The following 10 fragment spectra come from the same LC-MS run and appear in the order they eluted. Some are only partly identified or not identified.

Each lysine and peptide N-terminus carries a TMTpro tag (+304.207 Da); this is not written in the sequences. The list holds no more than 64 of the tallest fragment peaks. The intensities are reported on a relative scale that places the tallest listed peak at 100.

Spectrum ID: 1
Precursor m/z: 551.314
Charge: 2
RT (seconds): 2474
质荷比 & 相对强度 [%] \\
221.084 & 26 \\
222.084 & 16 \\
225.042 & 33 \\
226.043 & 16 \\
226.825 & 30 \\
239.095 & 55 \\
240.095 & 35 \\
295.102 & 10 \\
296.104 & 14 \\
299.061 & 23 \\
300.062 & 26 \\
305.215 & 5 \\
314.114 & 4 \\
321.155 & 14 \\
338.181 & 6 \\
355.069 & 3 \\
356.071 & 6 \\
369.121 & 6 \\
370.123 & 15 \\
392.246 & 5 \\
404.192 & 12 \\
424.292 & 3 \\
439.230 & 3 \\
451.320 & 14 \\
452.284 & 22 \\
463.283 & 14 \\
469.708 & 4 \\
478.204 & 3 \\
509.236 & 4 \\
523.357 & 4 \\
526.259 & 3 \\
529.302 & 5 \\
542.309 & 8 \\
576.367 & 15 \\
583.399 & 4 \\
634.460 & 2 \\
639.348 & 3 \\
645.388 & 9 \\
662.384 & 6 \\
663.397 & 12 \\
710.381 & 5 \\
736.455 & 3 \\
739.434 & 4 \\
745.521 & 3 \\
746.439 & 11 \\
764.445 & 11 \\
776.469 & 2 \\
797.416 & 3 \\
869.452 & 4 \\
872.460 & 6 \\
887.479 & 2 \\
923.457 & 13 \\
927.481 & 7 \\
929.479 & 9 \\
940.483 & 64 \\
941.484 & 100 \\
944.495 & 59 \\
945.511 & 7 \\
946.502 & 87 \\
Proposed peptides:
#1 SALSTYR 0.90
Share of listed intensity explained: 15% | Species: Bdellovibrio bacteriovorus | Observed mass: 1100.613 Da
Matched peaks: cleaved tag at 305.215 | y2-17 at 321.155 | y2 at 338.181 | b1 at 392.246 | y3 at 439.230 | b2 at 463.283 | y4-17 at 509.236 | y4 at 526.259 | parent-18^2 at 542.309 | b3 at 576.367 | y5 at 639.348 | b4-18 at 645.388 | b4 at 663.397 | y6 at 710.381 | a5 at 736.455 | b5-18 at 746.439 | b5 at 764.445

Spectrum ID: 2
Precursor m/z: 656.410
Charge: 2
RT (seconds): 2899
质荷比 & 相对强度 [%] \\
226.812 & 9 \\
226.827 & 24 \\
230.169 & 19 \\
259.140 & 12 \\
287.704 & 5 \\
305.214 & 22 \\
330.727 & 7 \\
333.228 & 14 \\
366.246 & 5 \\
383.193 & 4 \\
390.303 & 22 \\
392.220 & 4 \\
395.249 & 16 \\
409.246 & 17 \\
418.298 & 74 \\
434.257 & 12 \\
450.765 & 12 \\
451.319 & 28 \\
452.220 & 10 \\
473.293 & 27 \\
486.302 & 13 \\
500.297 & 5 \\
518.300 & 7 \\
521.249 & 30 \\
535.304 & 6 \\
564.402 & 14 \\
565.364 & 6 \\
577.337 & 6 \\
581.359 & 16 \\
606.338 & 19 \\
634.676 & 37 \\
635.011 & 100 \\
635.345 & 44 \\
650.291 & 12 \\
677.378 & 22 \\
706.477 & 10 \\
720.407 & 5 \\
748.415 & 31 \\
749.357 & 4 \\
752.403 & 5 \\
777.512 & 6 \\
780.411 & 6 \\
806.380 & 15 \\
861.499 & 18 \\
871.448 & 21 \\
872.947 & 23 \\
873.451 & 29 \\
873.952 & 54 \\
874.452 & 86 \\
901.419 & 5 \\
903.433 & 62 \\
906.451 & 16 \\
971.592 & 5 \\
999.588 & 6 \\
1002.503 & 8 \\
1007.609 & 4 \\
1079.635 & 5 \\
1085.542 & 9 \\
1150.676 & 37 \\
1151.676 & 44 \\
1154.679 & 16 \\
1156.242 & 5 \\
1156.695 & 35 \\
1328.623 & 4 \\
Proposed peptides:
#1 ETAAALK 0.90
Share of listed intensity explained: 15% | Species: Bdellovibrio bacteriovorus | Observed mass: 1310.805 Da
Matched peaks: cleaved tag at 305.214 | b1 at 434.257 | y1 at 451.319 | b2 at 535.304 | y2 at 564.402 | b3 at 606.338 | b4 at 677.378 | y4 at 706.477 | b5 at 748.415 | y5 at 777.512 | b6 at 861.499
Probable second peptide in the scan: IRNEM(+15.99)VPGVEGGMTR, 3+, precursor 656.01. Ions: y5 at 521.249 | y6 at 650.291 | y7 at 749.357 | y8 at 806.380 | y9 at 903.433 | y10 at 1002.503

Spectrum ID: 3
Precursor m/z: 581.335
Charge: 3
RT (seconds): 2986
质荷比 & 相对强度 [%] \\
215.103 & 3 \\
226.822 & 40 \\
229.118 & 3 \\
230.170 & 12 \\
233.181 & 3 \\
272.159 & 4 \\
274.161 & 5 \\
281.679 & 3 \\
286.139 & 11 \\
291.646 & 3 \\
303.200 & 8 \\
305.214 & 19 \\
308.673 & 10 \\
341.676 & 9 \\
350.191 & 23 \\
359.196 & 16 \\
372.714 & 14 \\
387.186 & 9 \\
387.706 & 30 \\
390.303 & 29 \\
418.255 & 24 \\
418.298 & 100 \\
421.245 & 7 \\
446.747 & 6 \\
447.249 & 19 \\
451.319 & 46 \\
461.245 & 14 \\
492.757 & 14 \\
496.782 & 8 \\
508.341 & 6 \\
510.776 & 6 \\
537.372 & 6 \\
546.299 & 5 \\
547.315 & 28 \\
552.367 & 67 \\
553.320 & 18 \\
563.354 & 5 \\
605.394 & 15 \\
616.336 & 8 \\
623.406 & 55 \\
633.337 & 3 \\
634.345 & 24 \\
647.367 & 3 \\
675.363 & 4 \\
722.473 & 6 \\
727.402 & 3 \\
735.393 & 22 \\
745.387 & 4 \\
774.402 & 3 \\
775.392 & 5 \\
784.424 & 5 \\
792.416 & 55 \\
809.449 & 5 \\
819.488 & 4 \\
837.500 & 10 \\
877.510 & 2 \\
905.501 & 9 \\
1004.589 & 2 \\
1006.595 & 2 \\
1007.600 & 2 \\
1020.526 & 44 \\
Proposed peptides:
#1 NQSTGIDVATK 0.99
Share of listed intensity explained: 50% | Species: Bdellovibrio bacteriovorus | Observed mass: 1740.983 Da
Matched peaks: DV internal at 215.103 | ID internal at 229.118 | TGI internal at 272.159 | GID internal at 286.139 | y3-18^2 at 303.200 | cleaved tag at 305.214 | TGID internal at 387.186 | y1 at 451.319 | b2 at 547.315 | y2 at 552.367 | y3-18 at 605.394 | b3-18 at 616.336 | y3 at 623.406 | b3 at 634.345 | y4 at 722.473 | b4 at 735.393 | b5-18 at 774.402 | b5-17 at 775.392 | b5 at 792.416 | y5-18 at 819.488 | y5 at 837.500 | a6 at 877.510 | b6 at 905.501 | y7 at 1007.600 | b7 at 1020.526

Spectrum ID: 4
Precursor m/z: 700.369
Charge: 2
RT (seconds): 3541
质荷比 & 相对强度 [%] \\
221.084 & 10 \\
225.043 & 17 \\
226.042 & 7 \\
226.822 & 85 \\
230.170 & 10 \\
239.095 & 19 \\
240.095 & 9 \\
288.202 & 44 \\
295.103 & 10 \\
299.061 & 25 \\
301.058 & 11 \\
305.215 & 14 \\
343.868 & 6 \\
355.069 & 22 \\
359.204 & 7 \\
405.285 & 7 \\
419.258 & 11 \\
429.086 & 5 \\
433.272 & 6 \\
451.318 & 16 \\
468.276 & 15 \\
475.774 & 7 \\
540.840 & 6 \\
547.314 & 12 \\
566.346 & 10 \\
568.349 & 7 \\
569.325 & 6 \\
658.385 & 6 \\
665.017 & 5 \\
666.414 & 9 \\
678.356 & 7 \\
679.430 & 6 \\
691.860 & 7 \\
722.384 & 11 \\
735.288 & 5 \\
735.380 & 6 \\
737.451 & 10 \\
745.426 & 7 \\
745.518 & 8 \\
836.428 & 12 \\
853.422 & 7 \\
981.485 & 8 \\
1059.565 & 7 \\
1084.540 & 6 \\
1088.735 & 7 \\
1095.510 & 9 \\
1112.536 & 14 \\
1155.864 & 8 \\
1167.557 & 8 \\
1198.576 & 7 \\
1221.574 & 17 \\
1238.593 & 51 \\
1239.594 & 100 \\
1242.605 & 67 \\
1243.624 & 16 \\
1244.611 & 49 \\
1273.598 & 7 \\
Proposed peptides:
#1 NQMGTFEIR 0.99
Share of listed intensity explained: 19% | Species: Bdellovibrio bacteriovorus | Observed mass: 1398.723 Da
Matched peaks: y2 at 288.202 | cleaved tag at 305.215 | b1 at 419.258 | b2 at 547.314 | b3 at 678.356 | parent-17^2 at 691.860 | y6 at 722.384 | b4 at 735.380 | b5 at 836.428 | y7 at 853.422 | y8 at 981.485 | a7 at 1084.540 | b7-17 at 1095.510 | b7 at 1112.536
Probable second peptide in the scan: VYVAETAGQGASTVVPSR, 3+, precursor 699.38. Ions: y3 at 359.204 | y6 at 658.385 | b3 at 666.414 | b4 at 737.451 | y7 at 745.426

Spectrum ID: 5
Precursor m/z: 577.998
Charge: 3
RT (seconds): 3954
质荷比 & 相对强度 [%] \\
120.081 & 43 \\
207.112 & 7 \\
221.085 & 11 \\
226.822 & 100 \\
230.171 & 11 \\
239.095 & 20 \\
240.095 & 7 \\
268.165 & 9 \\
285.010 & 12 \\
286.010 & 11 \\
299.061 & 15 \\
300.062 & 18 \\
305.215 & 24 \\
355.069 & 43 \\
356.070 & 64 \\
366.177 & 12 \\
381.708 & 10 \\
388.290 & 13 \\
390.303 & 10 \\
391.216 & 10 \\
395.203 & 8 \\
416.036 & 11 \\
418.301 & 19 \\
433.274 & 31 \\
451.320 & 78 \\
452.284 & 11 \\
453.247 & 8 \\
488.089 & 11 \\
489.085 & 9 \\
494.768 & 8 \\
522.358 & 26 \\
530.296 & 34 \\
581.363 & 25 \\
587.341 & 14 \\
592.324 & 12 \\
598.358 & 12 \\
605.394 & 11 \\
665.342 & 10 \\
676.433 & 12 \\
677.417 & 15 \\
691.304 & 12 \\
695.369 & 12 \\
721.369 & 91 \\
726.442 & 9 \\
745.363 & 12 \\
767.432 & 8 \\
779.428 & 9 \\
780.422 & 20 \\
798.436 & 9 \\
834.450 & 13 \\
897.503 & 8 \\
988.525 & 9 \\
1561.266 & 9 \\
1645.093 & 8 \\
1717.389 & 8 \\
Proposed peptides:
#1 EASELATFGAK 0.99
Share of listed intensity explained: 29% | Species: Bdellovibrio bacteriovorus | Observed mass: 1730.972 Da
Matched peaks: immonium F at 120.081 | cleaved tag at 305.215 | y1 at 451.320 | y2 at 522.358 | b3 at 592.324 | b4 at 721.369 | y4 at 726.442 | b5 at 834.450 | b7-18 at 988.525

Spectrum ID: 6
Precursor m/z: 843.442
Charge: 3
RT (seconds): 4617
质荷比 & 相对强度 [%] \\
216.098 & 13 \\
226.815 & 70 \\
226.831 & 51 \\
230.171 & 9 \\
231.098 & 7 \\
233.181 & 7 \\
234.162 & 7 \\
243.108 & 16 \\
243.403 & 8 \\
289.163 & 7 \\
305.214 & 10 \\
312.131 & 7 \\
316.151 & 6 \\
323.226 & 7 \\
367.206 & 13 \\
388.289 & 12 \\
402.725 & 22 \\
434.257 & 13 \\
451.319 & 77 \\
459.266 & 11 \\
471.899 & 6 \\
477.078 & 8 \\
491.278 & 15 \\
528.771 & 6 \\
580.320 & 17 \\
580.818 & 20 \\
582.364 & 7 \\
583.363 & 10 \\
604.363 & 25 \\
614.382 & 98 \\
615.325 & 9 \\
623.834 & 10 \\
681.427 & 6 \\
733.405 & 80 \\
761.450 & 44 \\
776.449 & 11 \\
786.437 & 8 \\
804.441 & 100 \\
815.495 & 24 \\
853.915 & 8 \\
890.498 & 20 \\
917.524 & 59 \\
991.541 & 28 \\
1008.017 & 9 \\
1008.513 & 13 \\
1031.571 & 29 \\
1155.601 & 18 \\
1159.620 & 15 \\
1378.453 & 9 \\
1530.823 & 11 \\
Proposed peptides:
#1 EGLEALNQSQYTEFYK 0.99
Share of listed intensity explained: 61% | Species: Bdellovibrio bacteriovorus | Observed mass: 2527.304 Da
Matched peaks: QS internal at 216.098 | TE internal at 231.098 | NQ internal at 243.108 | cleaved tag at 305.214 | b1 at 434.257 | y1 at 451.319 | b2 at 491.278 | b3 at 604.363 | y2 at 614.382 | b4 at 733.405 | y3 at 761.450 | a5 at 776.449 | b5-18 at 786.437 | b5 at 804.441 | y4 at 890.498 | b6 at 917.524 | y5 at 991.541 | b7 at 1031.571 | b8 at 1159.620

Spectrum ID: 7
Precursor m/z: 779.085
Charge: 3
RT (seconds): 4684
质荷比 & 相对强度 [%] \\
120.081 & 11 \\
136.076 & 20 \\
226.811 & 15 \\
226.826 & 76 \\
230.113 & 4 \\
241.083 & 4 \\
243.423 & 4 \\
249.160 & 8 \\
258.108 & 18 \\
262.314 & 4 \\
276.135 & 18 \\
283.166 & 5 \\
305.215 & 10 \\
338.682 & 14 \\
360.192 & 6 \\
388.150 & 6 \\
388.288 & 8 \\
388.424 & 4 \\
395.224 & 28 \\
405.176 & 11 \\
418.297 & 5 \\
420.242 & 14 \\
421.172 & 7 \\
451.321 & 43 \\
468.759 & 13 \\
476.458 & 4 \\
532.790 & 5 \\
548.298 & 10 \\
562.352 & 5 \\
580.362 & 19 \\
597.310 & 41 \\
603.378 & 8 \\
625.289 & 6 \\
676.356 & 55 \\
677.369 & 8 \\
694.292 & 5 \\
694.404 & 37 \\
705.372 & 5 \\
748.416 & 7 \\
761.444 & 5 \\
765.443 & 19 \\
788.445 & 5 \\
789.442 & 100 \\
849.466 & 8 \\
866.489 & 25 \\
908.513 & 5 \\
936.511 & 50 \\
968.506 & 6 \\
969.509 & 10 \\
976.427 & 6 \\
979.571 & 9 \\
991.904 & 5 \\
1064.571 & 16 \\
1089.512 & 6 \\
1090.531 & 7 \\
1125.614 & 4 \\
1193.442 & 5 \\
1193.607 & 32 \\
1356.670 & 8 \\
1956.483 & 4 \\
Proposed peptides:
#1 DQQLFQEYLTANEK 0.70
#2 DQQIFQEYLTANEK 0.30
Observed mass: 2334.233 Da
Matched peaks (first sequence): immonium F at 120.081 | immonium Y at 136.076 | QE-28 internal at 230.113 | QE internal at 258.108 | FQ internal at 276.135 | cleaved tag at 305.215 | FQE internal at 405.176 | b1 at 420.242 | QEY internal at 421.172 | y1 at 451.321 | b2 at 548.298 | y2-18 at 562.352 | y2 at 580.362 | b3 at 676.356 | y3 at 694.404 | y4-17 at 748.416 | a4 at 761.444 | y4 at 765.443 | b4 at 789.442 | y5-17 at 849.466 | y5 at 866.489 | a5 at 908.513 | b5 at 936.511 | y6 at 979.571 | b6 at 1064.571 | y7-17 at 1125.614 | b7 at 1193.607 | b8 at 1356.670

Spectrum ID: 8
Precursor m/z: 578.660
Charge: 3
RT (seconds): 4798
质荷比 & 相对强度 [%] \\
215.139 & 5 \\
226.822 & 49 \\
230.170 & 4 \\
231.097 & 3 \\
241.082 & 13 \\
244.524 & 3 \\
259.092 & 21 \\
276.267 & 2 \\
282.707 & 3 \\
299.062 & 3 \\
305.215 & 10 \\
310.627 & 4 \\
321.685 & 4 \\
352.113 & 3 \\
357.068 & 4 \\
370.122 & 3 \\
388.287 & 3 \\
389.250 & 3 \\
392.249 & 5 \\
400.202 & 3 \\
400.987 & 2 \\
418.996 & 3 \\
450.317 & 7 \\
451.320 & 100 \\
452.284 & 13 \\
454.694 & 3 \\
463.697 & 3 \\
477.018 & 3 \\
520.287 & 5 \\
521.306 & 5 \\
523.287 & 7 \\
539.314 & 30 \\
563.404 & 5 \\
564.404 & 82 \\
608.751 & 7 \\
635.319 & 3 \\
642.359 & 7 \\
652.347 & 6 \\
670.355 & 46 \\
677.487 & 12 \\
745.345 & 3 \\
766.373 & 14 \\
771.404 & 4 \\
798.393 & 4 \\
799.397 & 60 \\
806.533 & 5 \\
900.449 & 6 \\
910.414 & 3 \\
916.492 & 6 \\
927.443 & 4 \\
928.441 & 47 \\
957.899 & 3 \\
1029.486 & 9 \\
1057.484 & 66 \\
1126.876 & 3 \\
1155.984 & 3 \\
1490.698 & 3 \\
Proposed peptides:
#1 FSMEEEILK 0.99
Share of listed intensity explained: 74% | Species: Bdellovibrio bacteriovorus | Observed mass: 1732.958 Da
Matched peaks: EE-28 internal at 231.097 | EE-18 internal at 241.082 | EE internal at 259.092 | y2^2 at 282.707 | cleaved tag at 305.215 | y1 at 451.320 | b1 at 452.284 | b2-18 at 521.306 | b2 at 539.314 | y2 at 564.404 | a3 at 642.359 | b3-18 at 652.347 | b3 at 670.355 | y3 at 677.487 | a4 at 771.404 | b4 at 799.397 | y4 at 806.533 | a5 at 900.449 | b5 at 928.441 | a6 at 1029.486 | b6 at 1057.484

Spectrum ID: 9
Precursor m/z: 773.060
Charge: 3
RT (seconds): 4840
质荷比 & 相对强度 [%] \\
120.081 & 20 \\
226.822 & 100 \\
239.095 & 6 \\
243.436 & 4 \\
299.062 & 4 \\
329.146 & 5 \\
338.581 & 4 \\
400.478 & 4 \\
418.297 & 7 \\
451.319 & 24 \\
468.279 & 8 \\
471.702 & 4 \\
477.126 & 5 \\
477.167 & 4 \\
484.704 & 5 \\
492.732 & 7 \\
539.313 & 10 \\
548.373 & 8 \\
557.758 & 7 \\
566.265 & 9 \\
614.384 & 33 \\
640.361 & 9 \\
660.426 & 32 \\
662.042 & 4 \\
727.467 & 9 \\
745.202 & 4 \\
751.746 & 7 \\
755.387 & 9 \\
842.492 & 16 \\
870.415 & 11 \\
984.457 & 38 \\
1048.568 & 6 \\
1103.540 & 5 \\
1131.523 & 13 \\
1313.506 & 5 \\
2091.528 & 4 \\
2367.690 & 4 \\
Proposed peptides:
#1 YATDDNFMNVDIYK 0.99
Share of listed intensity explained: 45% | Species: Bdellovibrio bacteriovorus | Observed mass: 2316.158 Da
Matched peaks: immonium F at 120.081 | NVD internal at 329.146 | y1 at 451.319 | b1 at 468.279 | b2 at 539.313 | y2 at 614.384 | b3 at 640.361 | y3 at 727.467 | b4 at 755.387 | y4 at 842.492 | b5 at 870.415 | b6 at 984.457 | b7 at 1131.523

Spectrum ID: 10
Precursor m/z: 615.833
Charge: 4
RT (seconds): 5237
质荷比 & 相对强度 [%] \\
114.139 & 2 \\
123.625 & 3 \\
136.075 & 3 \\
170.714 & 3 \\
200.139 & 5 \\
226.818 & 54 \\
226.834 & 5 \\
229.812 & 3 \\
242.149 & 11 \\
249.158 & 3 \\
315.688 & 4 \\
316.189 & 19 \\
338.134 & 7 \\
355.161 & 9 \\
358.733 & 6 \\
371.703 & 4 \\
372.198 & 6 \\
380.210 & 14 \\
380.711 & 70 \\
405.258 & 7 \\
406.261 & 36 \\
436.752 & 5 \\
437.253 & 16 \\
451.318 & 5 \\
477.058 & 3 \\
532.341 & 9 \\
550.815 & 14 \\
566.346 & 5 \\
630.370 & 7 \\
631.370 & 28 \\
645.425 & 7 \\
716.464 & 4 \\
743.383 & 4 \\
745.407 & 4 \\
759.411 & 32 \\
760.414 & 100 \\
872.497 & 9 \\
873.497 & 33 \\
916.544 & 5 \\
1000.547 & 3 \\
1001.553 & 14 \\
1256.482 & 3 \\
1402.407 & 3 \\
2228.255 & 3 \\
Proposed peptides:
#1 GLGIAAEYIEGSLDNSDK 0.90
Share of listed intensity explained: 7% | Species: Bdellovibrio bacteriovorus | Observed mass: 2459.303 Da
Matched peaks: immonium Y at 136.075 | y1 at 451.318 | b3 at 532.341 | y2 at 566.346 | b4 at 645.425 | b5 at 716.464 | b7 at 916.544

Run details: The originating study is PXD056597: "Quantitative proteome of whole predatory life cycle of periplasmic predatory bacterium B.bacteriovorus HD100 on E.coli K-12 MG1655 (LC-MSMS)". The sample was prepared from Bdellovibrio bacteriovorus HD100. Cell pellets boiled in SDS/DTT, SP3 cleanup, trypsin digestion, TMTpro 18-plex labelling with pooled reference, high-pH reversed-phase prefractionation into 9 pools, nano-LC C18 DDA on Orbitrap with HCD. Enzyme used for proteolysis: trypsin. Recorded on Orbitrap Fusion Lumos.